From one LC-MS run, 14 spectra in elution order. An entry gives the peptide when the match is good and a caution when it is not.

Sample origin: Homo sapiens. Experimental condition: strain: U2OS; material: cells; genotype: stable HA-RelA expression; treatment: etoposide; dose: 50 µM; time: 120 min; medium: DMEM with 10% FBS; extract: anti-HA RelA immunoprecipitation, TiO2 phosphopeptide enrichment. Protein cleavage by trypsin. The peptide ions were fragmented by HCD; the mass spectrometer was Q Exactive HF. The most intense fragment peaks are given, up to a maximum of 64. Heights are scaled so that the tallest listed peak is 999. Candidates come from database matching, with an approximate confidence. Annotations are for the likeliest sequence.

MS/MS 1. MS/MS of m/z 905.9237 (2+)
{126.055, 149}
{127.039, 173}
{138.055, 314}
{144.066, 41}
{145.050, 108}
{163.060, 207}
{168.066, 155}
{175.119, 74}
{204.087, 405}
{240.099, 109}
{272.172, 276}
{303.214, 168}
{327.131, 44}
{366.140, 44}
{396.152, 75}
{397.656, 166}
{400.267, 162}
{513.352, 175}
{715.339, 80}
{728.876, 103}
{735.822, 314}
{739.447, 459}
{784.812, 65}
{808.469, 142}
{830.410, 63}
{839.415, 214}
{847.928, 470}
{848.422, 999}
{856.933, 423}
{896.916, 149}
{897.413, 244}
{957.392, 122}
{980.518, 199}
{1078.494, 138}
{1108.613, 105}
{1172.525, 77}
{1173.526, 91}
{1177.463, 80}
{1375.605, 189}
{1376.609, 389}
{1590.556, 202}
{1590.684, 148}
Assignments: y1 +R at 175.119 | y2 +P at 272.172 | y3 +K at 400.267 | y4 +L at 513.352 | y6 +PE at 739.447 | y9 +GDS[Phospho] at 1078.494 | y7-98 at 808.469 | y9-98 at 980.518 | y10-98 at 1108.613 | y14-98(2+) at 728.876 | b2-17 at 240.099 | b3-17 at 327.131 | b7-18 at 715.339 | prec-98(2+) at 856.933 | prec-18(2+) at 896.916 | prec-17(2+) at 897.413
Candidates: {"QQSSSSKGDS[Phospho]PELKPR": "high, 99%"}
Elemental formula: C70H120N23O31P
Calculated monoisotopic mass: 1809.8258 Da
Explained intensity: 35%

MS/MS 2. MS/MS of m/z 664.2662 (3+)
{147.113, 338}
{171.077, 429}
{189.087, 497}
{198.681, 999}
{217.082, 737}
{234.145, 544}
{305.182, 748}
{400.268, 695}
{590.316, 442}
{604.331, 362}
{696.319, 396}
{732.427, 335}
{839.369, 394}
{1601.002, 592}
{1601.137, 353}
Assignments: y1 +K at 147.113 | y2 +S at 234.145 | y3 +A at 305.182 | y6 +EAV at 604.331 | y7 +K at 732.427 | y13(2+) at 696.319 | b2 +TD at 217.082 | a2 at 189.087
Candidates: {"TDDTS[Phospho]GEDNDEKEAVASK": "low, 50%", "TDDT[Phospho]SGEDNDEKEAVASK": "low, 40%"}

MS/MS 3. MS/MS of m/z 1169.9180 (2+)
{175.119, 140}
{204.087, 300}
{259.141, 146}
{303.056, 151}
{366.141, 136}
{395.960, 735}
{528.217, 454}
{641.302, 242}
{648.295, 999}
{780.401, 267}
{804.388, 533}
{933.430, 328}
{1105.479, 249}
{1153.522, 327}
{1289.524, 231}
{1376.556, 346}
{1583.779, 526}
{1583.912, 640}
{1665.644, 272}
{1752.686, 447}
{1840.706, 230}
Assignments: y1 +R at 175.119 | y5 at 648.295 | y7 +GV at 804.388 | y8 +E at 933.430 | y10 +GD at 1105.479 | y12-98 at 1289.524 | y13-98 at 1376.556 | y16-98 at 1665.644 | y17-98 at 1752.686
Candidates: {"SGPC[Carbamidomethyl]SSSSDSDS[Phospho]GDEGVSQEER": "medium, 70%", "SGPC[Carbamidomethyl]SSSSDS[Phospho]DSGDEGVSQEER": "very low, 20%"}

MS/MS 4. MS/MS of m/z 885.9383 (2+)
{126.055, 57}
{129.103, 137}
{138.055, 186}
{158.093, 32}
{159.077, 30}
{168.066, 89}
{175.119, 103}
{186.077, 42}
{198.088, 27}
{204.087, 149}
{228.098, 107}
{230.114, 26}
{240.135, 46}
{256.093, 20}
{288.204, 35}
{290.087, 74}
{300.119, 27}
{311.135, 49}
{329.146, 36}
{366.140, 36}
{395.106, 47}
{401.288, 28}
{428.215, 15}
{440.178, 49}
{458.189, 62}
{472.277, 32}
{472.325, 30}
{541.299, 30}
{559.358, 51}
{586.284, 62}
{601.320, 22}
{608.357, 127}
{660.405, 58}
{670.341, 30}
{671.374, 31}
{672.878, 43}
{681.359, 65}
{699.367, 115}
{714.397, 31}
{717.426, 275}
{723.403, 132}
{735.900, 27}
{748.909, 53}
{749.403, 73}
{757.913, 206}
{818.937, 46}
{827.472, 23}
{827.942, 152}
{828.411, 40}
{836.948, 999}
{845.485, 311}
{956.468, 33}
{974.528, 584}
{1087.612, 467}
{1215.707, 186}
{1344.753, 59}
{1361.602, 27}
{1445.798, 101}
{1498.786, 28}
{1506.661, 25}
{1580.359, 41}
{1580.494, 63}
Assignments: y1 +R at 175.119 | y2 +I at 288.204 | y3 +L at 401.288 | y4 +A at 472.325 | y5 +S at 559.358 | y6 +T at 660.405 | y7 +G at 717.426 | y8 +Q at 845.485 | y9 +E at 974.528 | y10 +L at 1087.612 | y11 +K at 1215.707 | y11(2+) at 608.357 | y12 +E at 1344.753 | y12(2+) at 672.878 | y13 +T at 1445.798 | y13(2+) at 723.403 | b2 +SA at 159.077 | y1-17 at 158.093 | y8-18 at 827.472 | y13-18(2+) at 714.397 | y14-98(2+) at 757.913 | b3-98 at 228.098 | b4-98 at 329.146 | b5-98 at 458.189 | b6-98 at 586.284 | b7-98 at 699.367 | b8-98 at 828.411 | b9-98 at 956.468 | b15-98 at 1498.786 | prec-98(2+) at 836.948 | int. LEQG at 428.215 | int. TEKL at 472.277
Candidates: {"SAS[Phospho]TEKLEQGTSALIR": "high, 98%"}
Elemental formula: C70H124N21O30P
Calculated monoisotopic mass: 1769.8561 Da
Explained intensity: 72%

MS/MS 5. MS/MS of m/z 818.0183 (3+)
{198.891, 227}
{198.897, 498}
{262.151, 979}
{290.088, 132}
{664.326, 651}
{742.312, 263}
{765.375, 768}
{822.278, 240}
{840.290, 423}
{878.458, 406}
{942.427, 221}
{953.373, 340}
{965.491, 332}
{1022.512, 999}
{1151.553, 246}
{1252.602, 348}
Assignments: y2 +SR at 262.151 | y6 at 664.326 | y7 +T at 765.375 | y8 +L at 878.458 | y9 +S at 965.491 | y10 +G at 1022.512 | y11 +E at 1151.553 | y12 +T at 1252.602 | b7 at 840.290 | b8 +L at 953.373 | b7-98 at 742.312 | b7-18 at 822.278 | b9-98 at 942.427
Candidates: {"RNS[Phospho]EGSELSC[Carbamidomethyl]TEGSLTSSLDSR": "medium, 80%", "RNSEGS[Phospho]ELSC[Carbamidomethyl]TEGSLTSSLDSR": "very low, 15%"}

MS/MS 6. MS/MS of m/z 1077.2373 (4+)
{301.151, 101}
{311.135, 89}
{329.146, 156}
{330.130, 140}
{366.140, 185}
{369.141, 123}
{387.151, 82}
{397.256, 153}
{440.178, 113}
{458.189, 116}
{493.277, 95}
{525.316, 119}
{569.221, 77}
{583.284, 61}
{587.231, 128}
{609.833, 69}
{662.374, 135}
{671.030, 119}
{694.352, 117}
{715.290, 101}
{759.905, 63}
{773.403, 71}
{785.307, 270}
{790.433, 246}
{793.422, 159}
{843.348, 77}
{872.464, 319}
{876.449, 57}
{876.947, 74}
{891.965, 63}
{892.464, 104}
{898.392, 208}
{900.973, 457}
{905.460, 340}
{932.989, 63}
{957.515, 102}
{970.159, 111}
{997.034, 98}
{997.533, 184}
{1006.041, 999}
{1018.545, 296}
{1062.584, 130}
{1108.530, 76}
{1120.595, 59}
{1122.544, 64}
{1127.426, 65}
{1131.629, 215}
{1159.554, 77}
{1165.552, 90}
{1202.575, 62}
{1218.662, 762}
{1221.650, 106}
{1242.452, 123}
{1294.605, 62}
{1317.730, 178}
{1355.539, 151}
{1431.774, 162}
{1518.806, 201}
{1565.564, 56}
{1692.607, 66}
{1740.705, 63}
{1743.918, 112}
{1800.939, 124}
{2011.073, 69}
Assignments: y3 +HLK at 397.256 | y4 +Q at 525.316 | y5 +H at 662.374 | y6 +Q at 790.433 | y7 +D at 905.460 | y8 +L at 1018.545 | y9 +L at 1131.629 | y10 +S at 1218.662 | y10(2+) at 609.833 | y11 +V at 1317.730 | y12 +N at 1431.774 | y13 +S at 1518.806 | y13(2+) at 759.905 | y15 +PQ at 1743.918 | y15(2+) at 872.464 | y16 +G at 1800.939 | y16(2+) at 900.973 | y17(2+) +L at 957.515 | y18 +P at 2011.073 | y18(2+) at 1006.041 | y18(3+) at 671.030 | y19(2+) +I at 1062.584 | y26(3+) at 970.159 | b4 at 329.146 | b5 +E at 458.189 | b6 +E at 587.231 | b7 +Q at 715.290 | b8 +Q at 843.348 | y6-17 at 773.403 | y16-18(2+) at 891.965 | y16-17(2+) at 892.464 | y18-18(2+) at 997.034 | y18-17(2+) at 997.533 | b4-18 at 311.135 | b5-18 at 440.178 | b6-18 at 569.221 | a4 at 301.151 | int. AEE at 330.130 | int. EEQ-18 at 369.141 | int. EEQ at 387.151 | int. PLGPQ at 493.277
Candidates: {"GAAEEEQQDSGS[Phospho]EPRGDEDDIPLGPQSNVSLLDQHQHLK": "low, 50%", "GAAEEEQQDS[Phospho]GSEPRGDEDDIPLGPQSNVSLLDQHQHLK": "low, 45%"}

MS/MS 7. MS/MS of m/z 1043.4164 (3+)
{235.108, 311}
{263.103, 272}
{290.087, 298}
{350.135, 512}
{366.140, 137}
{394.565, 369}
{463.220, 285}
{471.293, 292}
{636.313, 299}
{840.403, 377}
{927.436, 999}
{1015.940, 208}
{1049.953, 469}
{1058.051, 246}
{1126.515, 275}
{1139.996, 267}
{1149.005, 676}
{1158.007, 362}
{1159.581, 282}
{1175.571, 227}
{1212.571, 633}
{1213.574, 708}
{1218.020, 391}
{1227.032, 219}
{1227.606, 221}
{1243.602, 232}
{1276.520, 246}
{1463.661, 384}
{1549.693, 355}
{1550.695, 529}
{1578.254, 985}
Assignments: y5 at 636.313 | y7 +GF at 840.403 | y8 +S at 927.436 | y11 +GLD at 1212.571 | y14 +SSY at 1549.693 | b4 at 463.220 | int. SFD at 350.135 | y11+i at 1213.574 | y14+i at 1550.695
Candidates: {"LSFDSS[Phospho]PTS[Phospho]STDGHSSYGLDSGFC[Carbamidomethyl]TISR": "very low, 10%", "LSFDSS[Phospho]PTSS[Phospho]TDGHSSYGLDSGFC[Carbamidomethyl]TISR": "very low, 10%", "LSFDS[Phospho]S[Phospho]PTSSTDGHSSYGLDSGFC[Carbamidomethyl]TISR": "very low, 5%"}

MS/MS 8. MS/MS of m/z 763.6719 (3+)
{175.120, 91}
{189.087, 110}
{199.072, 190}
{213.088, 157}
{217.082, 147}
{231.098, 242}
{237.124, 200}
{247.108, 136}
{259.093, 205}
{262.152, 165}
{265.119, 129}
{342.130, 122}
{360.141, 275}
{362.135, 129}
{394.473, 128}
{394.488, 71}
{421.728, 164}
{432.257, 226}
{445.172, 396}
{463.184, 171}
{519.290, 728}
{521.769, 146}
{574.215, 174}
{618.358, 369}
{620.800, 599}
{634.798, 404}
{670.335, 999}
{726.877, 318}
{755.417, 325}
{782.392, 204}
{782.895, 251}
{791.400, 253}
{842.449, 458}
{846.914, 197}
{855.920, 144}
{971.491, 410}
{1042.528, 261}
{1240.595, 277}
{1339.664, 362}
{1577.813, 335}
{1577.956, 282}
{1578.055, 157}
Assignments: y1 +R at 175.120 | y2 +S at 262.152 | y4 +GI at 432.257 | y5 +S at 519.290 | y6 +V at 618.358 | y7 +H at 755.417 | y8 +S at 842.449 | y8(2+) at 421.728 | y9 +E at 971.491 | y10 +A at 1042.528 | y10(2+) at 521.769 | b2 +ES at 217.082 | y12-98 at 1240.595 | y12-98(2+) at 620.800 | y13-98 at 1339.664 | y13-98(2+) at 670.335 | y14-98(2+) at 726.877 | y15-98(2+) at 791.400 | y16-98(2+) at 855.920 | b2-18 at 199.072 | b3-18 at 362.135 | b4-18 at 463.184 | a2 at 189.087 | int. TE-18 at 213.088 | int. TE at 231.098 | int. YT-28 at 237.124 | int. YT-18 at 247.108 | int. EE at 259.093 | int. YT at 265.119 | int. TEE-18 at 342.130 | int. TEE at 360.141
Candidates: {"ESYTEEIVS[Phospho]EAESHVSGISR": "high, 99%"}
Elemental formula: C92H146N25O41P
Calculated monoisotopic mass: 2287.9846 Da
Explained intensity: 77%

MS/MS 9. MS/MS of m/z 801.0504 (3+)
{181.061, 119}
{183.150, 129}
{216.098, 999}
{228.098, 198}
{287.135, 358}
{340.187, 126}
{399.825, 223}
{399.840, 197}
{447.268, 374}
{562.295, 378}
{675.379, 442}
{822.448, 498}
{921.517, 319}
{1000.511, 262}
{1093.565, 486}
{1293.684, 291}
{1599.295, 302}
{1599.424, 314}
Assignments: y4 at 447.268 | y5 +D at 562.295 | y6 +L at 675.379 | y7 +F at 822.448 | y8 +V at 921.517 | y10 +GD at 1093.565 | y12 +SL at 1293.684 | b2 +SQ at 216.098 | b3 +A at 287.135 | int. PLE at 340.187
Candidates: {"SQAPLES[Phospho]SLDSLGDVFLDSGRK": "low, 50%", "SQAPLESS[Phospho]LDSLGDVFLDSGRK": "low, 40%"}

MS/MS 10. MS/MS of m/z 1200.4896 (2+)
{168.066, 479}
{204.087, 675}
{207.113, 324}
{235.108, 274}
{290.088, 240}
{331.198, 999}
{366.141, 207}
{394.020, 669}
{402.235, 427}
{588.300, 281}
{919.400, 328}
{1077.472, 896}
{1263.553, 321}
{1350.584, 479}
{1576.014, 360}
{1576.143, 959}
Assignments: y3 +PSK at 331.198 | y4 +A at 402.235 | y6 +AD at 588.300 | y9 +SED at 919.400 | y11 +GT at 1077.472 | y12 +W at 1263.553 | y13 +S at 1350.584 | b2 +SF at 235.108 | a2 at 207.113
Candidates: {"SFFTDGS[Phospho]LDSWGTSEDADAPSK": "medium, 70%", "SFFT[Phospho]DGSLDSWGTSEDADAPSK": "very low, 15%"}

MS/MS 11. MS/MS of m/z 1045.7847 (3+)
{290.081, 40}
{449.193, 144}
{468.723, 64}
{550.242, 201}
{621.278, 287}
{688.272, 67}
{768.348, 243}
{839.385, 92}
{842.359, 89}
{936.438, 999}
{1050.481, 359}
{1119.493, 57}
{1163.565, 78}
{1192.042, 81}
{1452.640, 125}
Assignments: y4 at 449.193 | y5 +T at 550.242 | y6 +A at 621.278 | y7 +F at 768.348 | y8 +A at 839.385 | y9 +P at 936.438 | y9(2+) at 468.723 | y10 +N at 1050.481 | y11 +L at 1163.565 | y13 +C[Carbamidomethyl]E at 1452.640 | b10 at 1119.493 | b7-18 at 688.272 | int. C[Carbamidomethyl]E at 290.081
Candidates: {"VPSS[Phospho]PSAWLNSEANYC[Carbamidomethyl]ELNPAFATGC[Carbamidomethyl]GR": "medium, 65%", "VPS[Phospho]SPSAWLNSEANYC[Carbamidomethyl]ELNPAFATGC[Carbamidomethyl]GR": "very low, 15%", "VPSSPS[Phospho]AWLNSEANYC[Carbamidomethyl]ELNPAFATGC[Carbamidomethyl]GR": "very low, 5%"}

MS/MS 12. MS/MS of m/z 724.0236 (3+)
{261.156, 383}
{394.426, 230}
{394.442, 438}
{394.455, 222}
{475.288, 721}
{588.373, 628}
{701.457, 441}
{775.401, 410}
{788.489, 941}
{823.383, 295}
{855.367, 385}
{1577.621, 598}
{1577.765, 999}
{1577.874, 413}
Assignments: y2 +NK at 261.156 | y4 +TL at 475.288 | y5 +L at 588.373 | y6 +L at 701.457 | y7 +S at 788.489 | b7-98 at 775.401 | b7-18 at 855.367
Candidates: {"KLS[Phospho]FTESLTS[Phospho]GASLLTLNK": "very low, 20%", "KLS[Phospho]FTESLT[Phospho]SGASLLTLNK": "very low, 20%", "KLSFT[Phospho]ESLTS[Phospho]GASLLTLNK": "very low, 15%", "KLSFT[Phospho]ESLT[Phospho]SGASLLTLNK": "very low, 10%"}

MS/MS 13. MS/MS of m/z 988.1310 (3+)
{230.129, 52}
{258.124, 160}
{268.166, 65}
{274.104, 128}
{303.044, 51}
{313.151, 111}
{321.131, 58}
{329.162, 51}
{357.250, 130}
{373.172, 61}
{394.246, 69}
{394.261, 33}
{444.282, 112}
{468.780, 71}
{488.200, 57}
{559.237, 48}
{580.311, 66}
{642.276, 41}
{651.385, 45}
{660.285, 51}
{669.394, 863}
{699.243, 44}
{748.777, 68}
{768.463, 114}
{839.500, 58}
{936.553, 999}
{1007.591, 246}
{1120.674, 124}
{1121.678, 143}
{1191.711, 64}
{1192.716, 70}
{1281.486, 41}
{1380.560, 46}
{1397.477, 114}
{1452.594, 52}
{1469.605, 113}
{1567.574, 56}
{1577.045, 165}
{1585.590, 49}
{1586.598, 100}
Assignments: y3 +PLK at 357.250 | y4 +S at 444.282 | y6 +PQ at 669.394 | y7 +V at 768.463 | y8 +A at 839.500 | y9 +P at 936.553 | y9(2+) at 468.780 | y10 +A at 1007.591 | y11 +L at 1120.674 | y12 +A at 1191.711 | b3 +SGE at 274.104 | b4 +V at 373.172 | b5 +D at 488.200 | b6 +A at 559.237 | b7 +T at 660.285 | b15 at 1585.590 | y6-18 at 651.385 | b7-18 at 642.276 | b13-18 at 1397.477 | b15-18 at 1567.574 | int. AW-28 at 230.129 | int. AW at 258.124 | int. PAV at 268.166 | int. PQS at 313.151 | int. AWA at 329.162 | int. PAVPQS at 580.311 | y11+i at 1121.678 | y12+i at 1192.716
Candidates: {"SGEVDATSDQEES[Phospho]VAWALAPAVPQSPLK": "low, 55%", "SGEVDATS[Phospho]DQEESVAWALAPAVPQSPLK": "low, 40%"}

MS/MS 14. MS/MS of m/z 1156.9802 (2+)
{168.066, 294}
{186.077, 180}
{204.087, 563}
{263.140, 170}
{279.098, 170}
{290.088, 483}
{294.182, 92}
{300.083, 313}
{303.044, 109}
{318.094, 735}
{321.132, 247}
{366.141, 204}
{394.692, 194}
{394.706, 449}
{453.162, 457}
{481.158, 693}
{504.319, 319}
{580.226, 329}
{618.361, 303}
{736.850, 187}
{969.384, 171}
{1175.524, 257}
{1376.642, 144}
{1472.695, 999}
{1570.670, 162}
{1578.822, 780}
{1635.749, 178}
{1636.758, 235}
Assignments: y2 +FK at 294.182 | y4 +PI at 504.319 | y5 +N at 618.361 | y13 at 1570.670 | b3 +DSD at 318.094 | b4 +Y at 481.158 | b5 +V at 580.226 | y10-98 at 1175.524 | y13-98 at 1472.695 | y13-98(2+) at 736.850 | y14-98 at 1635.749 | b3-18 at 300.083 | a4 at 453.162 | int. YV at 263.140 | int. DY at 279.098 | y14-98+i at 1636.758
Candidates: {"DSDYVYPSLES[Phospho]DEDNPIFK": "medium, 80%", "DSDYVYPS[Phospho]LESDEDNPIFK": "very low, 5%"}